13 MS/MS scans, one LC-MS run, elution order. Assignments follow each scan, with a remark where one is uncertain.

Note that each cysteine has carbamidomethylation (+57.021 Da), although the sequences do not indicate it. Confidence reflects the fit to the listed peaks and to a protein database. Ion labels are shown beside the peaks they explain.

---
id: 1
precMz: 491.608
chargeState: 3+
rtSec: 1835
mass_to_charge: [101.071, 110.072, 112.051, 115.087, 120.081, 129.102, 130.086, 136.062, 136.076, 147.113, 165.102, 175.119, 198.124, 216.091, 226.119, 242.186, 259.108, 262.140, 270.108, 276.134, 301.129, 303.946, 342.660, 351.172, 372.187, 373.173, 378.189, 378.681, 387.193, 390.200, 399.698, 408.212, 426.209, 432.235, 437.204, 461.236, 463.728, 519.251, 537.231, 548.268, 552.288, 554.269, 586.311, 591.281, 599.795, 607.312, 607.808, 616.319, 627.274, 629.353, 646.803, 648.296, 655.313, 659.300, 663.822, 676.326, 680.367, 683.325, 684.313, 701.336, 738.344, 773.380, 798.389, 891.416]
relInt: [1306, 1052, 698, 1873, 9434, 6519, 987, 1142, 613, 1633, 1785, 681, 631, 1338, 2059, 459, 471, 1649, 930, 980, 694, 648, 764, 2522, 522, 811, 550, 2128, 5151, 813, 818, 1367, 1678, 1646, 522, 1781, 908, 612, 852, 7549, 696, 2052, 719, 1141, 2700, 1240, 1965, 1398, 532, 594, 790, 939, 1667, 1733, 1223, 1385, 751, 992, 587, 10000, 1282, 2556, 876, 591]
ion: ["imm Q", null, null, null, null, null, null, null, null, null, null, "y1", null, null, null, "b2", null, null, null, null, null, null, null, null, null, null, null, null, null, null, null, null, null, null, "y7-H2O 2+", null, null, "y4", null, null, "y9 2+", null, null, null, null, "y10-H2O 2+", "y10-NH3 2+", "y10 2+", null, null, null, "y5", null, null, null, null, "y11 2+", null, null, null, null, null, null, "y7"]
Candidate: LKQLVDKETNER [90%]

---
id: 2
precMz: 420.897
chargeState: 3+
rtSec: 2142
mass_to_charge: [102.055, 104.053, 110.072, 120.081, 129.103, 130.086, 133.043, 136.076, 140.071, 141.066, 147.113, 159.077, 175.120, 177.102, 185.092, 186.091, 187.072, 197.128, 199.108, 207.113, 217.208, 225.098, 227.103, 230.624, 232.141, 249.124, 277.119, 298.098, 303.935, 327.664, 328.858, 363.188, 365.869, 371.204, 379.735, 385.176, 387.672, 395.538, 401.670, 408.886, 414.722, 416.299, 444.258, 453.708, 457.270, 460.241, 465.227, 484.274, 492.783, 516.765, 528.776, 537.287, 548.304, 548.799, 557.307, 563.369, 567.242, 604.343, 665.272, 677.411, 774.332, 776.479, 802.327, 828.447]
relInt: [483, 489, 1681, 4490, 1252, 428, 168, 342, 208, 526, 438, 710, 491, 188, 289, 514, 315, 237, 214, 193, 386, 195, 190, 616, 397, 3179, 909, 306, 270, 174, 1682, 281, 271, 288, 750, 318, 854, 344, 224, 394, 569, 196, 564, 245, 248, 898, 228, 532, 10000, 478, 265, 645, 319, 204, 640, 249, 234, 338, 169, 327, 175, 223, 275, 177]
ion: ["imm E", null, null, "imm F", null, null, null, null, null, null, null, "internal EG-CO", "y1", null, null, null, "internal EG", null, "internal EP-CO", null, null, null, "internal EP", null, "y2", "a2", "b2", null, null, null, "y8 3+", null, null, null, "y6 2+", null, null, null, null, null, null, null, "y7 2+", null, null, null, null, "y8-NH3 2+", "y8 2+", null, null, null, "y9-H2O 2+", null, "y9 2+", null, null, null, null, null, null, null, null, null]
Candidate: FEPEKLREGR [99%]

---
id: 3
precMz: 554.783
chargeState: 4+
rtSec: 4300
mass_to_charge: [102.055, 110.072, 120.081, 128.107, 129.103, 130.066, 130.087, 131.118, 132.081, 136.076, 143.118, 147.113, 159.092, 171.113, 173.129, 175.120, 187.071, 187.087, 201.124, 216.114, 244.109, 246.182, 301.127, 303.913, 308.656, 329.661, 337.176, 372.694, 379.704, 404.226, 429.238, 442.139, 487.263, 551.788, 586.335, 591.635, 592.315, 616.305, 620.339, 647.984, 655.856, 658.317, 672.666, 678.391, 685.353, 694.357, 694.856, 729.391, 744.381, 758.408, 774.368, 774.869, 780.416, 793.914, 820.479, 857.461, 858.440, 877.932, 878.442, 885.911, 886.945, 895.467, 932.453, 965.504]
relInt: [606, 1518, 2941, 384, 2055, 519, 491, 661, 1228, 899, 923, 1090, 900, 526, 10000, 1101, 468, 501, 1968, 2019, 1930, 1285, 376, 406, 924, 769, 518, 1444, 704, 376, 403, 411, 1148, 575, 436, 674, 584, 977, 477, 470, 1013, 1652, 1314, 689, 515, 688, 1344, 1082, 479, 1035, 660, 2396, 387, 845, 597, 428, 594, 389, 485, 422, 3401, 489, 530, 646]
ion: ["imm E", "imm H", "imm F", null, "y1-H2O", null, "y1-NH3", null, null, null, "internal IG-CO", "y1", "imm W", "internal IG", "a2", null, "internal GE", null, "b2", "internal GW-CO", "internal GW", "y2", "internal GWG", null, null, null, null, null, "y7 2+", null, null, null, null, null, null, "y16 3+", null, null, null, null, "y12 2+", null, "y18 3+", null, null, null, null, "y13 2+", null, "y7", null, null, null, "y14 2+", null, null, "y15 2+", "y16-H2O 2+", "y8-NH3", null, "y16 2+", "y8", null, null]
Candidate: SIGWGEEFSLSKHPQGTEVK [99%]

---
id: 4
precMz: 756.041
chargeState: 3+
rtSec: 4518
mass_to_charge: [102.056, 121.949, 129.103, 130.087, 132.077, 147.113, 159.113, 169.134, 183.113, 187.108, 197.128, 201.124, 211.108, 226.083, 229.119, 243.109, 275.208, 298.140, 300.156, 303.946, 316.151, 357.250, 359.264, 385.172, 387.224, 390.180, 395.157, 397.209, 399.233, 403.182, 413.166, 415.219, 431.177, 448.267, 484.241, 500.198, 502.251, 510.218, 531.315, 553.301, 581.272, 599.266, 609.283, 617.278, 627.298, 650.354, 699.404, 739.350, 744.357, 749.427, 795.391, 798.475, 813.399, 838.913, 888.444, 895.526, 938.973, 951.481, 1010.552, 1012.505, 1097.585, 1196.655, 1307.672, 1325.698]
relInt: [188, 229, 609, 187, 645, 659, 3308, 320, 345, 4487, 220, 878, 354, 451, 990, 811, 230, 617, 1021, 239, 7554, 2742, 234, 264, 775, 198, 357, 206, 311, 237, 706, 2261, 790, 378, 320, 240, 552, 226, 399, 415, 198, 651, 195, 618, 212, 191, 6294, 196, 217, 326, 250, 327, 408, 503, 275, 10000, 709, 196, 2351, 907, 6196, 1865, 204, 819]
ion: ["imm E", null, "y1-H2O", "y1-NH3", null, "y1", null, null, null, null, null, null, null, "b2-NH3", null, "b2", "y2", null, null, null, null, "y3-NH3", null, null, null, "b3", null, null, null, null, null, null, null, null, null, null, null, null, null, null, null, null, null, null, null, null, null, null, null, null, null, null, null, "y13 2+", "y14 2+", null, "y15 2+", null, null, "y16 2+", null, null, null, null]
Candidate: NQFTVAQYEKFEEDYVKK [90%]
Probably co-isolated: SVEVSDPVPAGDLVK/2 at m/z 756.40, with 187.108 is b2; 316.151 is b3; 359.264 is y3; 415.219 is b4; 502.251 is b5; 531.315 is y5; 617.278 is b6; 699.404 is y7; 798.475 is y8; 813.399 is b8; 895.526 is y9; 1010.552 is y10; 1097.585 is y11; 1196.655 is y12; 1325.698 is y13

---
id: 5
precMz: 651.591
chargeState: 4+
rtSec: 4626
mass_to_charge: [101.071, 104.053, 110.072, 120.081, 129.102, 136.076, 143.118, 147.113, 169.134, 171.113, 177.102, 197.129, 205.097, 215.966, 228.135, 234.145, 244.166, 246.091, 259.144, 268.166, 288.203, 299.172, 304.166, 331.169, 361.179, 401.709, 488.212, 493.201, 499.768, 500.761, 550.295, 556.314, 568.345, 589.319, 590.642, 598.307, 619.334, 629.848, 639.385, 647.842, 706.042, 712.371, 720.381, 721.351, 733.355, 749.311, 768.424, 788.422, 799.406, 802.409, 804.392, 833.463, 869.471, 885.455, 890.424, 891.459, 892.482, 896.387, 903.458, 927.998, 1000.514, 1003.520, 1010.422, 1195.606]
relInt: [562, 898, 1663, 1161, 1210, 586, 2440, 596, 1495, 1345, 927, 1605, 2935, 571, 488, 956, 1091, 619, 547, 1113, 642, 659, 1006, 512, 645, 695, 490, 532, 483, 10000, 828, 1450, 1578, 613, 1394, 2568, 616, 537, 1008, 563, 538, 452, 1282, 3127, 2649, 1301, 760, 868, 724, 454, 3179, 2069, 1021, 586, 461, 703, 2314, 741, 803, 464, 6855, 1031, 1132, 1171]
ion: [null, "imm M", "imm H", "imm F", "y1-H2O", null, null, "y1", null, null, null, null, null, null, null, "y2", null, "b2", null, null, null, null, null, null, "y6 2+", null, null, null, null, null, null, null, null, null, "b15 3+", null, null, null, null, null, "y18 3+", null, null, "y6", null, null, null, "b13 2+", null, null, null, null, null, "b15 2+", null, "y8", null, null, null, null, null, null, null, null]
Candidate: MNNKPLFLHHVIMHGIPNFESK [90%]
Probably co-isolated: VAPEEHPVLLTEAPLNPK/3 at m/z 652.03, with 171.113 is b2; 244.166 is y2; 268.166 is b3; 568.345 is y5; 639.385 is y6; 768.424 is y7; 869.471 is y8

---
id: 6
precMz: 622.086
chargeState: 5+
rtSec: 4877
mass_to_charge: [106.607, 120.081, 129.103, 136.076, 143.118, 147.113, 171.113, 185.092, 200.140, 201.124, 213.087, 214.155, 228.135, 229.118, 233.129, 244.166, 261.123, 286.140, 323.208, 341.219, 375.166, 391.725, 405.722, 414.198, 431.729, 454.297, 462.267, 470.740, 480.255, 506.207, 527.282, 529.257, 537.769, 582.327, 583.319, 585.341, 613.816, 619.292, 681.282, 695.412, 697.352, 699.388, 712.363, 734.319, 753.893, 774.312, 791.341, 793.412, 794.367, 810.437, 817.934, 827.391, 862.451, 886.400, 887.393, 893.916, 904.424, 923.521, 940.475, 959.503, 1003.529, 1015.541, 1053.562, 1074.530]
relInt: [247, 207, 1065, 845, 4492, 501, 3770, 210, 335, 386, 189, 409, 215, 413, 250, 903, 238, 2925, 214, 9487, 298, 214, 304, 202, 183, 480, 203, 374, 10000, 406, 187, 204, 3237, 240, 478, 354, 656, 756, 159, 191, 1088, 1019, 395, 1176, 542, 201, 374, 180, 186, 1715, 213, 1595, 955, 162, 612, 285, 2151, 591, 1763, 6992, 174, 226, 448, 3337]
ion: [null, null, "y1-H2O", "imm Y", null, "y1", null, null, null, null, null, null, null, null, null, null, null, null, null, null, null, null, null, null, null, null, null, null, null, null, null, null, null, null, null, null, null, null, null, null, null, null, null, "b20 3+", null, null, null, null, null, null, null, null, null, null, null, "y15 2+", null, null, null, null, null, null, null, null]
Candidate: NCHYANLNGLYGSTVDHQGVSWYHWK [55%]
Probably co-isolated: GLDPYNMLPPK/2 at m/z 622.82, with 171.113 is b2; 244.166 is y2; 286.140 is b3; 341.219 is y3; 585.341 is y5; 699.388 is y6; 791.341 is b7; 862.451 is y7; 904.424 is b8; 959.503 is y8; 1074.530 is y9

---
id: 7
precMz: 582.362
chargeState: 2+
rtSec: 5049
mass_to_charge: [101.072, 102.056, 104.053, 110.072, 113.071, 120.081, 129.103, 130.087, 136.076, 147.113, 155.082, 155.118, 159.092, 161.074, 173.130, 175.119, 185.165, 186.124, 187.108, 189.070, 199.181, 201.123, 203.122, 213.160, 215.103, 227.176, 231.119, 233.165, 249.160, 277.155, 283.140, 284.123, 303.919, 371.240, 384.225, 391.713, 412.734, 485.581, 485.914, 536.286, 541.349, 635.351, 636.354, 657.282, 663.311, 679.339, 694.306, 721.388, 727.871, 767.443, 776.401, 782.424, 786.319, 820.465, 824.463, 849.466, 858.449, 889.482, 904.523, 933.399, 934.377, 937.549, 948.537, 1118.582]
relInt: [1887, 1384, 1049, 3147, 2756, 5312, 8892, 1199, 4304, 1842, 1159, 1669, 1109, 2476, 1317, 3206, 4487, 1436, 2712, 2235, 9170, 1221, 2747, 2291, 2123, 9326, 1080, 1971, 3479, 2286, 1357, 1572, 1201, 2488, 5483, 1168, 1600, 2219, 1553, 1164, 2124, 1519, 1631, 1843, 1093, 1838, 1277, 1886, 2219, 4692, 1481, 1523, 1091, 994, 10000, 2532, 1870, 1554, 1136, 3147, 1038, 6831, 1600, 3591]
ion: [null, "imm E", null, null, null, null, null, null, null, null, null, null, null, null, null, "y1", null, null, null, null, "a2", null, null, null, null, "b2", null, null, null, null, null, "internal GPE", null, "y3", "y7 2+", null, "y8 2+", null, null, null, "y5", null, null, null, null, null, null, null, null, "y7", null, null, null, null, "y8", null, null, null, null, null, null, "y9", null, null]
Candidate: ILLGPEGIPVR [99%]

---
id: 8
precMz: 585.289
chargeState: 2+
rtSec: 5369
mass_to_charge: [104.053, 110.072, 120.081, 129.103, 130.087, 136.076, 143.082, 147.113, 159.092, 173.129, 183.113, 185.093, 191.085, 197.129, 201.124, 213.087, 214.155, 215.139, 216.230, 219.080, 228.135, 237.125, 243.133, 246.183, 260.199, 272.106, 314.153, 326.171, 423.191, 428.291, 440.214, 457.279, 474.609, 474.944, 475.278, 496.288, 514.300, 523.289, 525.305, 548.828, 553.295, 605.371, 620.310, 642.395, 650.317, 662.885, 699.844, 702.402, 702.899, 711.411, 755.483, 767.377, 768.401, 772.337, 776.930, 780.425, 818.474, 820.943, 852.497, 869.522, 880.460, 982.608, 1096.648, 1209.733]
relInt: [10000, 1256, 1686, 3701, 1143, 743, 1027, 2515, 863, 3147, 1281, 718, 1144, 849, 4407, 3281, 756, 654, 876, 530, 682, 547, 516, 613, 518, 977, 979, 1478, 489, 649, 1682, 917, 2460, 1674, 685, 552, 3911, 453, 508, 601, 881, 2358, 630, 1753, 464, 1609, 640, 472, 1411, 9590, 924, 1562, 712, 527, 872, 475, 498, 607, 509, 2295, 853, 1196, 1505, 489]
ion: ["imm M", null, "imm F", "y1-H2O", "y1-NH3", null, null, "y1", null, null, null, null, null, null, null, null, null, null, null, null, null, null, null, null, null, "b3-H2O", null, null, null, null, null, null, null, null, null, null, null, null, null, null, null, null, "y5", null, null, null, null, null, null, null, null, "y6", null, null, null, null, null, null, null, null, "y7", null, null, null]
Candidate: ASMLFLDNMK [90%]
Probably co-isolated: ISMPDLNLNLKGPNVK/3 at m/z 584.99, with 201.124 is b2; 246.183 is y2; 457.279 is y4; 514.300 is y5; 642.395 is y6; 869.522 is y8; 982.608 is y9; 1096.648 is y10; 1209.733 is y11

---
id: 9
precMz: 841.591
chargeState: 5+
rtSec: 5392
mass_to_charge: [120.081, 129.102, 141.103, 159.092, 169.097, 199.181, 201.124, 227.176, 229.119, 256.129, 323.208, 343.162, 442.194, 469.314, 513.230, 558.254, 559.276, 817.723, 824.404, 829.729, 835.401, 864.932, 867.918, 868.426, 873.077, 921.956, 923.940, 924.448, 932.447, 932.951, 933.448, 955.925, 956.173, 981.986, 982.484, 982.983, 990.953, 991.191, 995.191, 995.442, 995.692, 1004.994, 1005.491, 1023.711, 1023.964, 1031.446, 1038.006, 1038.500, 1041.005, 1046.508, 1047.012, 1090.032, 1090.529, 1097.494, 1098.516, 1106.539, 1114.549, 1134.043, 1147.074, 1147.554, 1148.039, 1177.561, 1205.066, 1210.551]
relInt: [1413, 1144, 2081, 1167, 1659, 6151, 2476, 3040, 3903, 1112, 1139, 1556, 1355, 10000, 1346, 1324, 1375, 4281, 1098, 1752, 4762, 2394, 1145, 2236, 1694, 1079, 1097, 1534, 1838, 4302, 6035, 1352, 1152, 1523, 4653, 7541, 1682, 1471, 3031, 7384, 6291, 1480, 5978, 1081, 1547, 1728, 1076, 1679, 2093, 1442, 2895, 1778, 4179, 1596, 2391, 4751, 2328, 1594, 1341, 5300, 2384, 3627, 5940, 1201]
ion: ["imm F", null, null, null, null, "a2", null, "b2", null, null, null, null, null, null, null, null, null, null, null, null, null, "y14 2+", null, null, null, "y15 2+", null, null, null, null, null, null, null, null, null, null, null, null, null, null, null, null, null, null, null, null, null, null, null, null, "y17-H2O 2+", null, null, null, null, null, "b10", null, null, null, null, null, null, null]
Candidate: ILSACEKNPTDACQLNYDMHNPFDICAASYRPIYR [60%]

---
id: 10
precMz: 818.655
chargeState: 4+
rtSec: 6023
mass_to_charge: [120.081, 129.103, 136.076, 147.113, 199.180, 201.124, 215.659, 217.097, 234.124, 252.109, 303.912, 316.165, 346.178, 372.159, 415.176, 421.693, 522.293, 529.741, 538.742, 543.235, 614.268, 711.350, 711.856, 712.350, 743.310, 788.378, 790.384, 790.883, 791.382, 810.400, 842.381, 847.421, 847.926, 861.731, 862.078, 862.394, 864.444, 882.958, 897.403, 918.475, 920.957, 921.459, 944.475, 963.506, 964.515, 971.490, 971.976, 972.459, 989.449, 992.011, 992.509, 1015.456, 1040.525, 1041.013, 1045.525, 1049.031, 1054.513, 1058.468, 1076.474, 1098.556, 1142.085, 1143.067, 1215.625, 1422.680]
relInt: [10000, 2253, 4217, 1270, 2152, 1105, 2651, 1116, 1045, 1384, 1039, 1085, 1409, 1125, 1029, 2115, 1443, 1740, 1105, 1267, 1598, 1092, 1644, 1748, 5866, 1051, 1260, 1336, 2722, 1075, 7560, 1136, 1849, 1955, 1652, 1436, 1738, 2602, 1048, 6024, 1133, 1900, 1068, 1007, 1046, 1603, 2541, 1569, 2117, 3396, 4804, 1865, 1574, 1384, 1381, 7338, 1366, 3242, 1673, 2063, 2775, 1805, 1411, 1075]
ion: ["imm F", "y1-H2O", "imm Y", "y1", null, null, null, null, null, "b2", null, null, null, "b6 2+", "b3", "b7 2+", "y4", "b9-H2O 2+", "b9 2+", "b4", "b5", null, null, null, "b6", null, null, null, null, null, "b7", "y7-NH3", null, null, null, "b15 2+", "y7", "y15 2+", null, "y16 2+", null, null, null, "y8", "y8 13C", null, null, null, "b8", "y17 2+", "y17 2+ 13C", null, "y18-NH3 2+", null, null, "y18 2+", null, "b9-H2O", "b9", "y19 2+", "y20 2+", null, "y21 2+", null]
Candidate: NHYQAEVFSVNFAESEEAKKVINDFVEK [99%]

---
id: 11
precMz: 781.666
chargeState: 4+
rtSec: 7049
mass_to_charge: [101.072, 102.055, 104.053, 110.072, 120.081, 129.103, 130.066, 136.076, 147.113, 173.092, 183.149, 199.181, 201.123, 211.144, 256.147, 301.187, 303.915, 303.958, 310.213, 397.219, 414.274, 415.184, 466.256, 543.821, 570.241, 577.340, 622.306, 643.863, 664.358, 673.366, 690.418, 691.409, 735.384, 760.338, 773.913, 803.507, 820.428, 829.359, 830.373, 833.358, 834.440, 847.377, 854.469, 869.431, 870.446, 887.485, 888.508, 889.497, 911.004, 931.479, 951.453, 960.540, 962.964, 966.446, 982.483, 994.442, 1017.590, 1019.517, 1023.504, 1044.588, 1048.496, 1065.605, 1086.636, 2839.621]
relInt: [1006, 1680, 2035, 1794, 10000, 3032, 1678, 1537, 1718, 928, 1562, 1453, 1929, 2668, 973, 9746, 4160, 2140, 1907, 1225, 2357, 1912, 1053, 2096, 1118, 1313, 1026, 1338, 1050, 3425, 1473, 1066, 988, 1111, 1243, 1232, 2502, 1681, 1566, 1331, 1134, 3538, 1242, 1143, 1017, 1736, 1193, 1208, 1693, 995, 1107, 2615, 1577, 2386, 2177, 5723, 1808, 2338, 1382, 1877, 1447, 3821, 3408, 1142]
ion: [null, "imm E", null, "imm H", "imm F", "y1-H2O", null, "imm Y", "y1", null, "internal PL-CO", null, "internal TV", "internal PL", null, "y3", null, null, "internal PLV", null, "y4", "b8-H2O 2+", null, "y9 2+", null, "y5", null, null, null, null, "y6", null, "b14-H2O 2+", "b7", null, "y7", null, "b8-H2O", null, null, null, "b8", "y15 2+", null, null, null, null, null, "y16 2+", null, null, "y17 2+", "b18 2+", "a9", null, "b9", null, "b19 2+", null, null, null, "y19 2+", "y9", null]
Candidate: GRGCTVESFPLVIAGEHNIPWLLYLPGK [99%]

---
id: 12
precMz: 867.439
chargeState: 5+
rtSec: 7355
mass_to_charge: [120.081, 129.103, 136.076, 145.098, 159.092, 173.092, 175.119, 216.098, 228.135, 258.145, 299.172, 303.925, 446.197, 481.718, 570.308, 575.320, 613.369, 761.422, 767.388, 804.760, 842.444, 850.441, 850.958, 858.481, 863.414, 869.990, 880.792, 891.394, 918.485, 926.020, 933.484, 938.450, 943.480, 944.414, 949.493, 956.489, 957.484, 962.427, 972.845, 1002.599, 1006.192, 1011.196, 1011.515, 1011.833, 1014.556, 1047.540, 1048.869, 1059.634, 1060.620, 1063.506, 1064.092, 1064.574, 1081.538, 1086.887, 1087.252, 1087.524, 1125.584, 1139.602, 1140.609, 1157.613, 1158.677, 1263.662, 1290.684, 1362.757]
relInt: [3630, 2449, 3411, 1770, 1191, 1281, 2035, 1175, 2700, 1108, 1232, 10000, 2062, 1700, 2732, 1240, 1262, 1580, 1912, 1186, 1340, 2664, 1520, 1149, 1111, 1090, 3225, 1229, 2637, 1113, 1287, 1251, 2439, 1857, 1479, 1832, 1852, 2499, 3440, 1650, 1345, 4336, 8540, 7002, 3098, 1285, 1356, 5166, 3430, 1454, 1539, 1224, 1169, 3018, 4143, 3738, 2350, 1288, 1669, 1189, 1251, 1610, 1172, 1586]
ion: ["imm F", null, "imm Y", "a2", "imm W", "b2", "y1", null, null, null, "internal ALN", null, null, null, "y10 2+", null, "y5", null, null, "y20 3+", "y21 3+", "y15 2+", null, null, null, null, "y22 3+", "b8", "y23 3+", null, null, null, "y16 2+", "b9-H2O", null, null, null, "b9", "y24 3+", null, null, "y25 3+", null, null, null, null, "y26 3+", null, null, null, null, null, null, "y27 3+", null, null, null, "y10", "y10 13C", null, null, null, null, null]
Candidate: TACTNTLEALNLDYLDLYLIHWPMGFKPGEKDIPLDR [90%]

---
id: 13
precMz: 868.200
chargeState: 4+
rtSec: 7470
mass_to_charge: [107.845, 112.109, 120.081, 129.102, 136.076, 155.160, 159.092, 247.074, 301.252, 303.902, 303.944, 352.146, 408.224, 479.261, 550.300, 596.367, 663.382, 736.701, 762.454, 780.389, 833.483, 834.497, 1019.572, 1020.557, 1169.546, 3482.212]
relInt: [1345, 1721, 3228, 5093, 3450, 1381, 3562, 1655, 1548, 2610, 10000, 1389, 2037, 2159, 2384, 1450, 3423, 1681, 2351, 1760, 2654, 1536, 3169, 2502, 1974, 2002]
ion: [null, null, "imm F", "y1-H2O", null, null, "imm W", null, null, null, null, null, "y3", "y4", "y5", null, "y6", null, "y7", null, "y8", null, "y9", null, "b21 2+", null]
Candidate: TKDLVELDPEVEGTKHNATEMIWAVLAAFNK [90%]

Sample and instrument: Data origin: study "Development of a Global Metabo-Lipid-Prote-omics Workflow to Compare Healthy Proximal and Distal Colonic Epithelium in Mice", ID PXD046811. The sample comes from Mus musculus. Sample details: genotype: wild type; health: healthy. The protease used was trypsin. Spectra from Q Exactive HF-X, fragmentation method HCD.